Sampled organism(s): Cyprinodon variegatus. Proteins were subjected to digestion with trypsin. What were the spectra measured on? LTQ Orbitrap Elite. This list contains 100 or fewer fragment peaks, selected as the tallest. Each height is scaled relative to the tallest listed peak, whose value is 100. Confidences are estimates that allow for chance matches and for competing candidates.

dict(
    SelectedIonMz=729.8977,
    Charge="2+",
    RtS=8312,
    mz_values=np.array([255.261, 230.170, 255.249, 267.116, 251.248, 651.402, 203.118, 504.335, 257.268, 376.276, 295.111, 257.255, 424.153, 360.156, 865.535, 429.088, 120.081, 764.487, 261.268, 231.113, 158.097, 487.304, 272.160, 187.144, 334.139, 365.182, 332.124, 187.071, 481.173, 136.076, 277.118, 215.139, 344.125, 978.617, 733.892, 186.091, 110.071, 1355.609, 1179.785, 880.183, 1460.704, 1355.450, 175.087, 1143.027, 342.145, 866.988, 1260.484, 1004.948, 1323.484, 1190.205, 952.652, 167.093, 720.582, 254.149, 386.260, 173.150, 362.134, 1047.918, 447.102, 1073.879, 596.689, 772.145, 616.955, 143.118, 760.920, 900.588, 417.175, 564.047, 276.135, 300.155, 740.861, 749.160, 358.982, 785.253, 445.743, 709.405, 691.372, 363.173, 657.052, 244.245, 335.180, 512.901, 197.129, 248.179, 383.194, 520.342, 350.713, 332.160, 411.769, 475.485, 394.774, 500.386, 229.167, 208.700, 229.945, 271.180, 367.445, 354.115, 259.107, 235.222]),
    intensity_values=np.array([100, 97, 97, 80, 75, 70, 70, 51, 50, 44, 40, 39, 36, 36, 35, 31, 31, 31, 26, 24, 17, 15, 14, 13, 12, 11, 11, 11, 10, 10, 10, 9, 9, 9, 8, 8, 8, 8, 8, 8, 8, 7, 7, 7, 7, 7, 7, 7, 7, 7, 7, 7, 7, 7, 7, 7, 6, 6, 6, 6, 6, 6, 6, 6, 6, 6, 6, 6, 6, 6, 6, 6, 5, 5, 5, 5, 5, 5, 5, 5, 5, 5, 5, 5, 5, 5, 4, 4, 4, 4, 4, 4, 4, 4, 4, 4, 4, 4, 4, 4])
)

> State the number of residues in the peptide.
A total of 10 residues.

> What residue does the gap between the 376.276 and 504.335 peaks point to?
The gap comes to 128.059. The residue that fits is glutamine (Q), residue mass 128.059.

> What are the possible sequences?
M[Oxidation]FEGLTLFQK[TMT6plex]
Certainty: near certain

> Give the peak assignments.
{"immonium F": 120.08, "tag ion": 230.17, "b(2)-CH4SO": 231.11, "internal GLT-H2O": 254.15, "a(2)": 267.12, "internal GLT": 272.16, "b(2)": 295.11, "internal EGL": 300.16, "internal FEG": 334.14, "b(3)-CH4SO": 360.16, "y(1)": 376.28, "b(4)-CH4SO": 417.18, "b(3)": 424.15, "b(4)": 481.17, "y(2)-NH3": 487.30, "y(2)": 504.34, "y(3)": 651.40, "y(4)": 764.49, "y(5)": 865.54, "y(6)": 978.62}

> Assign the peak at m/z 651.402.
The ion y(3) accounts for m/z 651.402: the last 3 residues (FQK), charge 1+.